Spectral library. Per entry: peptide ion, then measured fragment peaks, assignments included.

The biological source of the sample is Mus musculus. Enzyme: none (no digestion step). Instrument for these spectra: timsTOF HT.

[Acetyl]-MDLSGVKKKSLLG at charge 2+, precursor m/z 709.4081
BEGIN PEAKS
(289.081,14%)
(289.088,8%) = b2
(298.145,9%)
(374.175,22%) = a3
(402.167,54%) = b3
(426.842,9%)
(455.312,10%)
(465.315,9%) = y9++
(471.192,18%) = b4-H2O
(471.310,11%)
(471.818,16%)
(489.204,48%) = b4
(508.825,12%) = y10++
(508.834,14%)
(509.329,23%)
(515.294,17%) = b9++
(516.289,9%)
(517.338,15%) = y5
(520.317,20%)
(522.621,11%)
(527.856,12%)
(528.211,46%) = b5-H2O
(542.377,9%)
(546.225,9%) = b5
(556.369,9%) = y11-H2O++
(559.310,17%)
(565.369,23%) = y11++
(585.368,13%)
(592.847,11%)
(601.856,15%)
(606.341,33%) = b11-H2O++
(615.347,47%) = b11++
(615.359,11%)
(622.884,27%) = y12++
(628.412,9%) = y6-NH3
(645.428,34%) = y6
(649.390,12%)
(650.348,10%)
(657.894,15%)
(657.904,11%)
(658.894,30%)
(662.891,10%) = b12-H2O++
(671.892,100%) = b12++
(671.908,10%)
(692.414,12%)
(698.485,26%)
(700.403,19%) = parent-H2O++
(700.904,26%) = parent-NH3++
(741.224,13%)
(741.495,14%)
(773.528,12%) = y7
(773.536,27%)
(774.529,20%)
(828.524,9%)
(829.535,12%)
(854.585,11%) = y8-H2O
(929.598,16%)
(929.616,27%) = y9
(941.616,12%)
(942.615,19%)
(1016.643,50%) = y10
(1018.562,11%)
(1095.049,10%)
(1129.723,10%) = y11
END PEAKS
Reliability: 99%

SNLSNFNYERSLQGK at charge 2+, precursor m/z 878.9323
BEGIN PEAKS
(202.079,67%) = b2
(296.168,38%)
(315.163,24%) = b3
(315.171,52%)
(315.178,38%)
(332.194,78%) = y3
(334.143,35%)
(355.691,56%)
(485.287,30%)
(533.257,52%)
(587.752,53%)
(600.281,25%)
(601.280,34%)
(622.326,31%)
(630.252,34%)
(644.377,33%)
(648.303,37%)
(663.310,42%) = b6
(664.055,70%)
(678.335,38%) = y11++
(688.351,54%)
(688.402,36%) = y6
(689.414,44%)
(701.349,52%)
(713.340,36%) = b12++
(721.865,68%) = y12++
(728.974,26%)
(733.343,50%)
(734.336,29%)
(736.821,42%)
(761.855,27%)
(768.942,31%)
(769.877,25%) = y13-NH3++
(777.375,36%) = b13++
(778.397,80%) = y13++
(779.412,56%)
(791.893,38%)
(806.904,33%)
(827.964,36%)
(848.872,35%)
(863.447,42%)
(869.935,25%) = parent-H2O++
(869.958,42%)
(870.415,33%)
(870.425,100%) = parent-NH3++
(871.184,50%)
(873.435,38%)
(874.452,74%)
(875.006,32%)
(882.550,31%)
(943.270,25%)
(943.984,56%)
(946.379,34%)
(982.509,33%)
(1003.460,45%)
(1032.999,31%)
(1071.444,27%)
(1094.540,45%)
(1094.553,38%) = y9
(1103.247,81%)
(1133.274,53%)
(1139.908,29%)
(1225.574,29%) = b10
(1471.294,30%)
END PEAKS
Reliability: 99%

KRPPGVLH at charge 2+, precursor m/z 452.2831
BEGIN PEAKS
(251.147,4%)
(251.170,4%)
(254.147,2%)
(268.176,10%) = b2-NH3
(269.159,12%) = y2
(282.156,2%)
(285.202,16%) = b2
(296.195,3%)
(304.205,4%)
(310.180,5%) = y6++
(323.204,5%)
(350.221,3%) = y3-H2O
(351.203,12%) = internal PPGV
(360.748,9%)
(364.219,2%)
(366.231,5%) = b7-NH3++
(368.227,5%) = y3
(374.738,2%)
(374.744,2%) = b7++
(383.757,2%)
(388.234,2%) = y7++
(388.736,3%)
(406.763,2%)
(420.758,2%)
(429.278,14%)
(436.292,7%)
(443.272,3%) = parent-H2O++
(443.770,14%) = parent-NH3++
(447.921,2%)
(462.278,2%) = b4-NH3
(464.288,12%) = internal PPGVL
(479.306,2%) = b4
(507.305,2%)
(508.339,3%) = a5
(519.302,2%) = b5-NH3
(519.311,3%)
(520.324,2%)
(522.305,3%) = y5
(522.316,4%)
(531.345,2%)
(535.349,2%)
(536.334,17%) = b5
(544.293,2%)
(576.367,2%)
(590.371,2%)
(590.382,2%)
(601.354,2%)
(607.405,77%) = a6
(618.378,10%) = b6-NH3
(619.361,34%) = y6
(619.406,4%)
(620.375,3%)
(634.422,7%)
(635.400,50%) = b6
(636.420,2%)
(652.428,2%)
(704.471,3%)
(715.454,2%)
(720.491,100%) = a7
(731.465,2%) = b7-NH3
(748.486,66%) = b7
(758.430,3%) = y7-NH3
(766.488,2%)
(766.503,4%)
END PEAKS
Reliability: 99%

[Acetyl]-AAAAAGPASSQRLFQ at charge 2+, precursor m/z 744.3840
BEGIN PEAKS
(214.116,3%) = internal AAA
(238.121,4%) = b3-H2O
(252.733,5%)
(256.127,55%) = b3
(257.134,8%)
(258.127,4%)
(276.133,5%) = y2-H2O
(285.410,5%)
(294.146,3%) = y2
(294.151,5%)
(327.165,100%) = b4
(329.173,6%)
(370.222,3%)
(380.185,5%) = b5-H2O
(380.203,3%)
(398.204,23%) = b5
(407.238,4%)
(416.711,3%)
(455.224,12%) = b6
(457.214,5%)
(470.245,5%)
(484.754,7%)
(505.776,5%)
(510.268,3%)
(517.275,39%) = y9++
(545.778,4%)
(545.785,3%) = y10++
(546.286,6%)
(546.296,4%) = y4-NH3
(552.288,6%)
(605.302,3%) = b8-H2O
(617.327,3%)
(617.828,8%)
(623.309,3%) = b8
(667.329,4%)
(704.451,4%)
(720.395,4%)
(736.871,5%)
(740.400,5%)
(755.391,3%)
(778.419,19%) = y6
(797.434,4%)
(799.445,4%)
(865.451,20%) = y7
(894.819,6%)
(939.503,3%)
(939.518,3%)
(944.494,12%)
(994.231,5%)
(1015.684,4%)
(1033.540,46%) = y9
(1034.529,17%)
(1035.550,9%)
(1035.574,4%)
(1036.539,3%)
(1083.580,3%)
(1090.573,40%) = y10
(1091.563,41%)
(1161.571,5%)
(1162.597,4%)
(1166.626,5%)
(1194.592,3%)
(1232.628,9%) = y12
(1345.824,3%)
END PEAKS
Reliability: 99%